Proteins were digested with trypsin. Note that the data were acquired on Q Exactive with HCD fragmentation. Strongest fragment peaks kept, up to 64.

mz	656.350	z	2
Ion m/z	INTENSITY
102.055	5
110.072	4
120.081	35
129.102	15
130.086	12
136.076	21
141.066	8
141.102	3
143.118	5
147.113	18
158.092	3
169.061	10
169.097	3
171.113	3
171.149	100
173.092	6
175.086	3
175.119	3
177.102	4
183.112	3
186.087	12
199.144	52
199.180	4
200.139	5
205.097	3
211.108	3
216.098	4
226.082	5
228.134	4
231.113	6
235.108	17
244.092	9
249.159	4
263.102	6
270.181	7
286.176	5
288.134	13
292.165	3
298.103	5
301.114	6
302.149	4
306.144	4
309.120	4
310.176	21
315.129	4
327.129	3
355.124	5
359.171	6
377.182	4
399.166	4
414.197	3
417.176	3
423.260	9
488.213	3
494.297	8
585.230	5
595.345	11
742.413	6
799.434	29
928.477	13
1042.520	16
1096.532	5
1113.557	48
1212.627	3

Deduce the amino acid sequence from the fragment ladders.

At charge 2+, a precursor m/z of 656.350 gives a neutral mass of 1310.685 Da.

y-ion series, C-terminus onward, starting at 19.018 (water plus a proton):
y1 147.113: +128.095 = K
y2 310.176: +163.063 = Y
y3 423.260: +113.084 = L/I
y4 494.297: +71.037 = A
y5 595.345: +101.048 = T
y6 742.413: +147.068 = F
y7 799.434: +57.021 = G
y8 928.477: +129.043 = E
y9 1042.520: +114.043 = N
y10 1113.557: +71.037 = A
y11 1212.627: +99.070 = V
End of the y ladder to MH+: 99.07 = V

b series, N-terminal end first, starting from the mass of a proton (1.007):
b2 199.144: +198.137 = perhaps V + V
b3 270.181: +71.037 = A

The sequence assigned to this spectrum is VVANEGFTALYK, and its computed mass is 1310.687 Da. The mass differences alone cannot distinguish L from I.

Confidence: secure, 99%
Fragment ions: a2 = 171.149, b2 = 199.144, y10 = 1113.557, Imm-F = 120.081, y7 = 799.434, y2 = 310.176, Imm-Y = 136.076, y1 = 147.113, y9 = 1042.520, y1-H2O = 129.102, GFT-H2O internal = 288.134, y8 = 928.477, AN internal = 186.087, y1-NH3 = 130.086, y5 = 595.345, NE internal = 244.092, y3 = 423.260, y4 = 494.297, b3 = 270.181, TA internal = 173.092, y6 = 742.413, NEG internal = 301.114, NE-H2O internal = 226.082, VA-CO internal = 143.118, Imm-E = 102.055, y10-NH3 = 1096.532, TAL internal = 286.176, GF-CO internal = 177.102, GFTA internal = 377.182, GFT internal = 306.144, ANE internal = 315.129, NE-CO internal = 216.098, GF internal = 205.097, y2-H2O = 292.165, VA internal = 171.113, y11 = 1212.627, AN-CO internal = 158.092, VANE internal = 414.197